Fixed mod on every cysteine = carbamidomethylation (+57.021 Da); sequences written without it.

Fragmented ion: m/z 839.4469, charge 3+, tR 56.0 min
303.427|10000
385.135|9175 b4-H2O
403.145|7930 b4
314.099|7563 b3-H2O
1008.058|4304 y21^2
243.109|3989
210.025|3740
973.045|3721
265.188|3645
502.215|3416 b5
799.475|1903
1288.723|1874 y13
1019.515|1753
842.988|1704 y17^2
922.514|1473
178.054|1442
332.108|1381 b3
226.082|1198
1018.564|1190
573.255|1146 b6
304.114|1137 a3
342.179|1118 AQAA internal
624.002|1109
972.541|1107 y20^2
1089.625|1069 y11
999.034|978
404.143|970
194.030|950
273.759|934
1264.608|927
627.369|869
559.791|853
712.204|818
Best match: (+42.01)-SDSAVATSASPVIAQAASGEKKVATK
Confidence in the match: very likely, 90%
Competing matches: nothing close
Elemental formula: C106H182N30O40 | Calculated mass: 2515.3130 Da | Precursor error: +2.3 ppm | Share of listed intensity explained: 50% | From protein: H15 domain-containing protein (Dvir\GJ22595, B4LVM5) | Location: 2-27 | Observed mass: 2515.319 Da | Stretches of unproven order: S1-S3, T7-A9, S10-I13, A14-Q15, A16-K26

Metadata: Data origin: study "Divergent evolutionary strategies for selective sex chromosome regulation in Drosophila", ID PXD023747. Species sampled: Drosophila virilis. The sample: treatment: FLAG pull-down of MSL2vir-FLAG; extract: anti-FLAG affinity purification, on-bead tryptic digest. The sample was digested using trypsin. Instrument: Q Exactive HF; fragmentation: HCD.